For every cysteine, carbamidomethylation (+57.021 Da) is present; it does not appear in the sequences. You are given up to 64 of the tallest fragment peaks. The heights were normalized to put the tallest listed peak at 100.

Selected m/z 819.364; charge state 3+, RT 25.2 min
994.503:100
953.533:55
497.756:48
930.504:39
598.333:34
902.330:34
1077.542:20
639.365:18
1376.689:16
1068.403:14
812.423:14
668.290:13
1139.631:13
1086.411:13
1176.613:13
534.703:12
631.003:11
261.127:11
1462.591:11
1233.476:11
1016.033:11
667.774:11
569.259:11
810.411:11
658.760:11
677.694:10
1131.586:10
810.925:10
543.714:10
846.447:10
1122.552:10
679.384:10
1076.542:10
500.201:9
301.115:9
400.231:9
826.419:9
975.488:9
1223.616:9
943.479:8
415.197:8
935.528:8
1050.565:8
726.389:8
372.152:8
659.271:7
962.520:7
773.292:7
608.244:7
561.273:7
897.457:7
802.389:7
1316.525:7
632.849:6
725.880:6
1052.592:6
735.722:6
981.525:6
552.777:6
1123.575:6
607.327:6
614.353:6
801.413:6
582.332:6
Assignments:
679.384: y5
826.419: y6 +M[Oxidation]
897.457: y7 +A
994.503: y8 +P
497.756: y8^2
1122.552: y9 +Q
1223.616: y10 +T
773.292: b7
902.330: b8 +E
500.201: b9^2 +P
1086.411: b10 +S
543.714: b10^2
1233.476: b11 +F
667.774: b12^2 +T
1462.591: b13 +Q
930.504: y8-64
552.777: y9-18^2
1068.403: b10-18
534.703: b10-18^2
608.244: b11-18^2
1316.525: b12-18
658.760: b12-18^2
659.271: b12-17^2
301.115: internal NEG
561.273: internal PSFTQ
Sequences that fit:
1. YGHNEGDEPSFTQPAM[Oxidation]YDIIR (0.99)
Modifications: oxidation on M16
Chemical formula: C107H154N28O37S
Explained intensity: 48%
Taxon: Myxococcus xanthus

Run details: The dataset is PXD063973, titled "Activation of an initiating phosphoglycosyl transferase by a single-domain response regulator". The origin of the sample is Myxococcus xanthus DK 1622. The study asks how the phosphorylated single-domain response regulator EpsW activates exopolysaccharide biosynthesis in Myxococcus xanthus. It compares whole-cell proteomes of an epsW deletion mutant and wild type, and uses MiniTurbo proximity labelling (mTurbo-EpsW versus an sfGFP-mTurbo control) in wild type, difE and difD difG mutant backgrounds to find EpsW interaction partners. Sample conditions: strain: DK1622 background; material: cells. Digestion enzyme: trypsin. MS2 spectra: HCD, acquired on Orbitrap Exploris 480.